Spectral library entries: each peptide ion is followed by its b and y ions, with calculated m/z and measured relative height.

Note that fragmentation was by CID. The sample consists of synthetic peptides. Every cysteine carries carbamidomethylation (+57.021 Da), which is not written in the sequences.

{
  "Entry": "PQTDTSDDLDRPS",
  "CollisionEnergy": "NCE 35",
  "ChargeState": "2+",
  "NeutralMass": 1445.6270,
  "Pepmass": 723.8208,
  "productMz": [226.12, 327.17, 359.20, 409.19, 442.19, 452.70, 474.23, 503.23, 543.24, 587.31, 611.27, 622.77, 630.27, 671.30, 675.29, 702.34, 745.30, 817.37, 860.33, 904.40, 973.41, 1005.45, 1088.44, 1120.48, 1221.52, 1244.54, 1349.58],
  "intensity": [180, 110, 270, 20, 220, 20, 140, 30, 80, 370, 20, 300, 50, 70, 80, 360, 130, 180, 180, 340, 30, 509, 220, 300, 999, 150, 30],
  "annotation": ["b2", "b3", "y3", "y7^2", "b4", "y8^2", "y4", "y9^2", "b5", "y5", "y11^2", "b11^2", "b6", "b12^2", "y12^2", "y6", "b7", "y7", "b8", "y8", "b9", "y9", "b10", "y10", "y11", "b11", "y12"]
}

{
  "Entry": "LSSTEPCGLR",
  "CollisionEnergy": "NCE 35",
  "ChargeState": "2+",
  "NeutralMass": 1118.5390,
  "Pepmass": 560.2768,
  "productMz": [175.12, 201.12, 301.66, 345.22, 389.20, 460.22, 503.73, 505.26, 518.25, 602.31, 731.35, 775.33, 832.40, 919.43, 945.43, 1006.46],
  "intensity": [10, 50, 30, 30, 10, 170, 50, 10, 250, 999, 160, 10, 110, 280, 30, 50],
  "annotation": ["y1", "b2", "y5^2", "y3", "b4", "y8^2", "y9^2", "y4", "b5", "y5", "y6", "b7", "y7", "y8", "b9", "y9"]
}

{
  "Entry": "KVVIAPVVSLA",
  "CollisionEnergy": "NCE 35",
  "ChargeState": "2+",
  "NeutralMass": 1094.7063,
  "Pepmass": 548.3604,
  "productMz": [203.14, 290.17, 327.24, 389.24, 403.78, 440.32, 447.29, 488.31, 503.84, 511.36, 585.36, 656.40, 707.48, 769.48, 806.55, 868.55, 893.58],
  "intensity": [55, 111, 37, 92, 37, 537, 259, 19, 999, 500, 370, 351, 166, 37, 389, 37, 370],
  "annotation": ["y2", "y3", "b3", "y4", "b8^2", "b4", "b9^2", "y5", "b10^2", "b5", "y6", "y7", "b7", "y8", "b8", "y9", "b9"]
}

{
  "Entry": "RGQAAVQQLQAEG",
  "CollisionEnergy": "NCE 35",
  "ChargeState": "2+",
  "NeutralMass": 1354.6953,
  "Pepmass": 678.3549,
  "productMz": [276.12, 342.19, 356.20, 404.18, 413.23, 420.23, 476.77, 484.26, 517.26, 540.80, 576.32, 583.33, 640.84, 645.32, 711.39, 773.38, 839.45, 872.45, 943.48, 952.53, 1014.52, 1080.59, 1151.63],
  "intensity": [80, 20, 10, 100, 30, 30, 110, 80, 70, 310, 999, 280, 849, 170, 160, 170, 170, 70, 20, 340, 20, 310, 100],
  "annotation": ["y3", "b3", "b7^2", "y4", "b4", "b8^2", "b9^2", "b5", "y5", "b10^2", "b11^2", "b6", "b12^2", "y6", "b7", "y7", "b8", "y8", "y9", "b9", "y10", "b10", "b11"]
}

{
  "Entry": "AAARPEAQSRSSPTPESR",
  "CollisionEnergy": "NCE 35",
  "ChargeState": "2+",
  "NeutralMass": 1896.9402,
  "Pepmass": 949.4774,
  "productMz": [370.22, 488.25, 519.78, 596.32, 764.87, 773.38, 795.41, 818.91, 842.92, 860.41, 862.42, 878.44, 913.96, 1038.54, 1302.64, 1528.73, 1636.80, 1723.84],
  "intensity": [74, 37, 74, 370, 74, 74, 74, 370, 148, 148, 999, 74, 37, 148, 74, 37, 148, 74],
  "annotation": ["b4", "y4", "b10^2", "b6", "y14^2", "y7", "b8", "b16^2", "y15^2", "y8", "b17^2", "y16^2", "y17^2", "b10", "y12", "y14", "b16", "b17"]
}

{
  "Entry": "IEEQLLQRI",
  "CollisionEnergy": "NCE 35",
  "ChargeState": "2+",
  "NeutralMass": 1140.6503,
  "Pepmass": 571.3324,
  "productMz": [243.13, 288.20, 372.18, 416.26, 450.27, 500.24, 505.79, 514.79, 529.35, 613.32, 642.43, 726.40, 770.49, 854.46, 899.53, 1010.56, 1028.57],
  "intensity": [160, 240, 60, 320, 50, 90, 999, 300, 360, 170, 150, 160, 120, 150, 300, 30, 30],
  "annotation": ["b2", "y2", "b3", "y3", "y7^2", "b4", "b8^2", "y8^2", "y4", "b5", "y5", "b6", "y6", "b7", "y7", "b8", "y8"]
}

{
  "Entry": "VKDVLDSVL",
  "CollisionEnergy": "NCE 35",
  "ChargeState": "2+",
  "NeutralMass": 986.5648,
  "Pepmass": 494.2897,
  "productMz": [228.17, 231.17, 318.20, 343.20, 379.21, 428.74, 433.23, 442.27, 546.31, 555.35, 670.38, 757.41, 760.41, 856.48, 888.50],
  "intensity": [60, 60, 80, 30, 20, 360, 190, 170, 160, 430, 280, 140, 70, 999, 20],
  "annotation": ["b2", "y2", "y3", "b3", "b7^2", "b8^2", "y4", "b4", "y5", "b5", "b6", "b7", "y7", "b8", "y8"]
}

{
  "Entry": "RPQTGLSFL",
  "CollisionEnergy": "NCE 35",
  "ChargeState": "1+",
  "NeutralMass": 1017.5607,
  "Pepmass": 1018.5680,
  "productMz": [366.20, 382.22, 479.29, 483.27, 536.31, 540.29, 637.36, 653.37, 740.40, 765.41, 862.47, 887.47],
  "intensity": [20, 60, 40, 70, 20, 40, 80, 80, 180, 50, 430, 999],
  "annotation": ["y3", "b3", "y4", "b4", "y5", "b5", "y6", "b6", "b7", "y7", "y8", "b8"]
}

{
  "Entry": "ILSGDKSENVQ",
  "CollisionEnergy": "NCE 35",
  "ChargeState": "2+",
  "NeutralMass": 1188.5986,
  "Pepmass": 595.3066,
  "productMz": [227.18, 246.14, 314.21, 352.68, 360.19, 371.23, 472.74, 482.22, 486.26, 489.23, 522.27, 538.76, 576.26, 614.35, 701.38, 704.36, 819.38, 830.43, 876.41, 944.47, 963.44, 1043.54, 1076.52],
  "intensity": [159, 64, 32, 21, 32, 42, 32, 159, 42, 53, 149, 223, 74, 42, 32, 32, 42, 85, 106, 170, 839, 999, 21],
  "annotation": ["b2", "y2", "b3", "y6^2", "y3", "b4", "b9^2", "y9^2", "b5", "y4", "b10^2", "y10^2", "y5", "b6", "b7", "y6", "y7", "b8", "y8", "b9", "y9", "b10", "y10"]
}

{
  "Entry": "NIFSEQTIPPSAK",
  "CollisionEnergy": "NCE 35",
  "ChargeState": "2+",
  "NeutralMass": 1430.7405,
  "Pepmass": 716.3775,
  "productMz": [375.20, 402.23, 499.29, 591.28, 602.81, 612.37, 820.38, 841.48, 933.47, 970.52, 1057.55, 1204.62, 1214.61],
  "intensity": [20, 20, 999, 10, 50, 40, 30, 30, 500, 20, 40, 80, 20],
  "annotation": ["b3", "y4", "y5", "b5", "y11^2", "y6", "b7", "y8", "b8", "y9", "y10", "y11", "b11"]
}